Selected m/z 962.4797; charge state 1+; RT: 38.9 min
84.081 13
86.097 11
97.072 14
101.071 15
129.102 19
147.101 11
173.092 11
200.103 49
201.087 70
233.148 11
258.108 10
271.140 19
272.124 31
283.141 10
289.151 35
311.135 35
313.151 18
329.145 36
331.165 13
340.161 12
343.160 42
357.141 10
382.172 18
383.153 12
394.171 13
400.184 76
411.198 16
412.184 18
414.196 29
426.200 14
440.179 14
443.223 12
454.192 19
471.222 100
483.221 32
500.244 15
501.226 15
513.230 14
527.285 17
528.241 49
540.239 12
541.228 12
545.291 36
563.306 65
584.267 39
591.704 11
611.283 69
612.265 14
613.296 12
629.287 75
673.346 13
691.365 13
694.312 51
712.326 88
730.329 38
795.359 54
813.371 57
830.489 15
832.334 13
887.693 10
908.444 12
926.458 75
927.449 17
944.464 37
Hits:
#1 AEAQAGTTTL 0.99
Modifications: none | Molecular formula: C39H67N11O17 | Theoretical neutral mass: 961.4716 Da | Precursor mass error: +0.8 ppm | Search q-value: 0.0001 | Source protein: Host cell factor 1 (HCFC1, P51610) | Position in protein: 1593-1602
Ions assigned: 471.222 (b5) | 712.326 (b8-H2O) | 400.184 (b4) | 629.287 (b7) | 201.087 (b2) | 611.283 (b7-H2O) | 563.306 (y6) | 813.371 (b9-H2O) | 200.103 (internal-AQ) | 528.241 (b6) | 730.329 (b8) | 944.464 (precursor-H2O) | 545.291 (y6-H2O) | 329.145 (internal-EAQ) | 311.135 (internal-EAQ-H2O) | 272.124 (b3) | 271.140 (internal-AQA) | 454.192 (b5-NH3) | 101.071 (Imm-Q) | 500.244 (a6) | 612.265 (b7-NH3) | 691.365 (y7) | 673.346 (y7-H2O) | 443.223 (a5) | 173.092 (a2) | 86.097 (Imm-L/I) | 233.148 (y2)

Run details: The sample originates from Homo sapiens. Experimental condition: strain: HMy2.C1R transfected with HLA-B*40:02; material: B lymphoblastoid cells; extract: HLA class I-bound peptides (W6/32 immunoaffinity, acid elution). These peptides were analyzed without prior protease digestion. MS/MS on Q Exactive, fragmentation by HCD.